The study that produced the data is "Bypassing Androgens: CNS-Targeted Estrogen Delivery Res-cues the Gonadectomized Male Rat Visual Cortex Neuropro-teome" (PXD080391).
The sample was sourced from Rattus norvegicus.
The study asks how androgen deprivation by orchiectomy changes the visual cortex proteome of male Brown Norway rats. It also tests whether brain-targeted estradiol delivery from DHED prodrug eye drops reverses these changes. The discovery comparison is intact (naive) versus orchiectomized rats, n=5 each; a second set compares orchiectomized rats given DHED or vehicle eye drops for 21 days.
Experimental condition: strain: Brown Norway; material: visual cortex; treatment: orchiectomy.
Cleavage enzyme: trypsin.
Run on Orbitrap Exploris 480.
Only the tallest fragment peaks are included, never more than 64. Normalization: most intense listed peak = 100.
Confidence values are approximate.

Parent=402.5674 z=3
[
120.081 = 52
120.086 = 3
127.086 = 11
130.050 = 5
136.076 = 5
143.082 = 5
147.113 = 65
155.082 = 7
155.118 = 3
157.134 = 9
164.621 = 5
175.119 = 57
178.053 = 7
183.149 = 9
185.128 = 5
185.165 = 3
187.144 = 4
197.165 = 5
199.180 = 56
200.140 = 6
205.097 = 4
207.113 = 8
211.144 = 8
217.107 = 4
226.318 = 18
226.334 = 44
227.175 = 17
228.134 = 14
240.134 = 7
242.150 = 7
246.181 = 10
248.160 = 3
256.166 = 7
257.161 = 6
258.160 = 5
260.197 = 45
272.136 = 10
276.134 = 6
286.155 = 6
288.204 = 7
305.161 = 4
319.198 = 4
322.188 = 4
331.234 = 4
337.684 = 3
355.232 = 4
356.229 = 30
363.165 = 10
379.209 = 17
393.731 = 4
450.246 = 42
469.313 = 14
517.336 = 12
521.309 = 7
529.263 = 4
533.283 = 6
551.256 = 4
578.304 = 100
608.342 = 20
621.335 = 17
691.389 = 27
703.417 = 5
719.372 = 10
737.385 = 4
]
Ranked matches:
* KQVLESFQVK (confidence 0.99)
Modified residues: none
Molecular formula: C55H92N14O16
Precursor error: -1.0 ppm
Bonds covered: 7 of 9
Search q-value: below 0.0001
Precursor neutral mass: 1204.680 Da
Order not shown by the fragments: K1-Q2, F7-Q8
Peak assignments: y1+ = 147.113, b2-H2O++ = 120.081, b3+ = 356.229, y5+ = 608.342, b4+ = 469.313, internal SFQ = 363.165, y2+ = 246.181, y6-H2O+ = 719.372, b2-NH3+ = 240.134, y4+ = 521.309, b2+ = 257.161, y6+ = 737.385